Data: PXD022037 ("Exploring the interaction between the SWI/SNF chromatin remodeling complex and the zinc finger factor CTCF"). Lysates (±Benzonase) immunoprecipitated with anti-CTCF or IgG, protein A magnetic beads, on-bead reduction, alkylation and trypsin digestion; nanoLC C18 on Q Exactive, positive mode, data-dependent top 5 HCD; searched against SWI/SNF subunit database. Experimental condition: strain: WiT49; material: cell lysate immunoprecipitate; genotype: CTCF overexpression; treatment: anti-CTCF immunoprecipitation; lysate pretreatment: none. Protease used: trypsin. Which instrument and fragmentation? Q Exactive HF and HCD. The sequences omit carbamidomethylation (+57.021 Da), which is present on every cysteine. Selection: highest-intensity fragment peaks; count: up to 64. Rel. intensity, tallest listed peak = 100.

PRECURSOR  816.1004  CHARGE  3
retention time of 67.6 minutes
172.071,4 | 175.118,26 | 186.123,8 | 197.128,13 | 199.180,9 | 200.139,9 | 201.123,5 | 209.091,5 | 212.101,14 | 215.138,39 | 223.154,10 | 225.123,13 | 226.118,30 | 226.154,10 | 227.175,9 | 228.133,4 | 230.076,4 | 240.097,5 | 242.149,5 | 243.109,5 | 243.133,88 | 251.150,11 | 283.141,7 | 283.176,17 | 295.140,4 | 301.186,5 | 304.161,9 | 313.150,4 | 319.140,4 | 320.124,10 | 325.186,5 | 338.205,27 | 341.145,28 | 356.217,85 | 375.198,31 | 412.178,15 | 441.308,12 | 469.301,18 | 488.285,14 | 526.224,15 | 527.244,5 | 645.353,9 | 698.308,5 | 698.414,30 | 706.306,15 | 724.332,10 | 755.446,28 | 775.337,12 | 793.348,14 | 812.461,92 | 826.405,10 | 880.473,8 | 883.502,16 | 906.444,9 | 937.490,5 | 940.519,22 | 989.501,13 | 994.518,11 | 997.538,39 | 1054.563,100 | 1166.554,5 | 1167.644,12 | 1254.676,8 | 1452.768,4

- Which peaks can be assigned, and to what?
  172.071 -> int GGG; 175.118 -> y1; 199.180 -> int LL-CO; 201.123 -> int SL; 212.101 -> int GGP; 215.138 -> a2; 225.123 -> b2-H2O; 226.118 -> int PQ; 227.175 -> int LL; 228.133 -> int LGG; 243.109 -> int GGGA; 243.133 -> b2; 283.141 -> int AGGP; 301.186 -> y5++; 304.161 -> y2; 313.150 -> int GGPT; 325.186 -> int GGPL; 338.205 -> b3-H2O; 341.145 -> int PQD; 356.217 -> b3; 375.198 -> y3; 412.178 -> int PQDA; 441.308 -> a4; 469.301 -> b4; 488.285 -> y4; 526.224 -> int PQDAGG; 698.414 -> y6; 755.446 -> y7; 812.461 -> y8; 880.473 -> b8; 883.502 -> y9; 937.490 -> b9; 940.519 -> y10; 989.501 -> y22++; 994.518 -> b10; 997.538 -> y11; 1054.563 -> y12; 1167.644 -> y13; 1254.676 -> y14; 1452.768 -> y16

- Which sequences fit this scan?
  ELLLPQDAGGPTSLGGGAGGPLLAER
Confidence: 0.99

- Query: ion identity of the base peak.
  Ion: y12. m/z: 1054.563. Corresponds to the last 12 residues (GGGAGGPLLAER), charge 1+.

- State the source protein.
  Zinc finger and BTB domain-containing protein 10 (ZBTB10, Q96DT7), residues 93 to 118.